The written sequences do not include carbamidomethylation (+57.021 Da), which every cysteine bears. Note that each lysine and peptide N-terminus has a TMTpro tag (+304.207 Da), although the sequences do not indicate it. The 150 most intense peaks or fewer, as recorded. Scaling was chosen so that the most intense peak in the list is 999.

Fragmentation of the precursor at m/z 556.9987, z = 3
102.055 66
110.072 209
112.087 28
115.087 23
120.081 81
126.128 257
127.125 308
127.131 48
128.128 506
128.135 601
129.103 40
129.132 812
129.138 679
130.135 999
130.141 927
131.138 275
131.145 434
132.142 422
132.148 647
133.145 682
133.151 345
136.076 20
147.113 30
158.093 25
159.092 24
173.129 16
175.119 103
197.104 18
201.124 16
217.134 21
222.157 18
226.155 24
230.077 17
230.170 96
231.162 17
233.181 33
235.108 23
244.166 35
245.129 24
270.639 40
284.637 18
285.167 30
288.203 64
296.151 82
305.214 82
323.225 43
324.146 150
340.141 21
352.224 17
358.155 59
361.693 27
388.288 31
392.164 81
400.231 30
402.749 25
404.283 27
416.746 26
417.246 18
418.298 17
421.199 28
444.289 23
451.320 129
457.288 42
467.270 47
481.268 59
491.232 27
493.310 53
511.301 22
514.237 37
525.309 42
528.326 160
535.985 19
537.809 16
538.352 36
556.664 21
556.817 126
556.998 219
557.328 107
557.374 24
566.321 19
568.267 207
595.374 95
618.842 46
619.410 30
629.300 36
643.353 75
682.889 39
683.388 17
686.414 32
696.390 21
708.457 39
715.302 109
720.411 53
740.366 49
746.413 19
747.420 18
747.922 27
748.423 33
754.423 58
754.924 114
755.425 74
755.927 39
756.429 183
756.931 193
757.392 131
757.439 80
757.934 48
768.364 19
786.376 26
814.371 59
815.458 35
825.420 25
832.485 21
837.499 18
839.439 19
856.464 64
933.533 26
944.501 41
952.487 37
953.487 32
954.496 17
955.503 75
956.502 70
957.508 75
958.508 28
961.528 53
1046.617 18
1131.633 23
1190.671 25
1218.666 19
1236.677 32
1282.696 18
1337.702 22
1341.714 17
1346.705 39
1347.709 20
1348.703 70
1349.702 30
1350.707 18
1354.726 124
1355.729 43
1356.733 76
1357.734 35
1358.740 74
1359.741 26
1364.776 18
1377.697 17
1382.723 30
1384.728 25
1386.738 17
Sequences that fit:
* RIEEELGSK (75%)
* other (25%)
Measured neutral mass: 1667.974 Da
Peak annotations:
451.320  y1 +K
538.352  y2 +S
595.374  y3 +G
708.457  y4 +L
837.499  y5 +E
231.162  b1 2+ +R
352.224  b3 2+ +IE
832.485  b4 +E
416.746  b4 2+
961.528  b5 +E
481.268  b5 2+
537.809  b6 2+ +L
1131.633  b7 +G
566.321  b7 2+
1218.666  b8 +S
686.414  b3-NH3
815.458  b4-NH3
944.501  b5-NH3
933.533  a5
1190.671  a8
556.998  parent 3+
102.055  imm. E
112.087  imm. R-NH3
305.214  tag ion
126.128  reporter
127.125  reporter
127.131  reporter
128.128  reporter
128.135  reporter
129.132  reporter
129.138  reporter
130.135  reporter
130.141  reporter
131.138  reporter
131.145  reporter
132.142  reporter
132.148  reporter
133.145  reporter
133.151  reporter
417.246  b4 2+ isotope
557.328  parent 3+ isotope

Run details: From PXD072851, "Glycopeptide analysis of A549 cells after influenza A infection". Host proteins cross-linked to influenza A haemagglutinin were knocked down by siRNA in A549 cells, and the effect on the host proteome and on haemagglutinin glycosylation after infection was measured. Full proteome and glycopeptide-enriched samples were TMT-labelled, pooled and pre-fractionated before LC-MS/MS; these runs are full-proteome fractions of one TMT set. Sample conditions: organism: Homo sapiens; influenza A virus; strain: A549; material: cells; fraction: F14. Proteins were proteolysed with trypsin. Spectra were acquired by HCD fragmentation.